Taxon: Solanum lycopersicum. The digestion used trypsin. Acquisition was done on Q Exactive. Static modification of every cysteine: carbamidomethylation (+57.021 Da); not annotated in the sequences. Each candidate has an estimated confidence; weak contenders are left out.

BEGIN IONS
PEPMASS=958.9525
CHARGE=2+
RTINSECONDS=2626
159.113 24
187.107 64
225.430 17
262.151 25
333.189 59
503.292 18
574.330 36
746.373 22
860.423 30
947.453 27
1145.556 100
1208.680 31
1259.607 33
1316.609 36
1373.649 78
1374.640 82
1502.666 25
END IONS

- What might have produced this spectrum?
  #1 SVLDEGGGGPTSNGDAAVASR, high

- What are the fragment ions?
  1145.556 -> y12 | 1373.649 -> y16 | 187.107 -> b2 | 333.189 -> y3 | 1316.609 -> y15 | 574.330 -> y6 | 1259.607 -> y14 | 860.423 -> y9 | 947.453 -> y10 | 262.151 -> y2 | 1502.666 -> y17 | 159.113 -> a2 | 746.373 -> y8 | 503.292 -> y5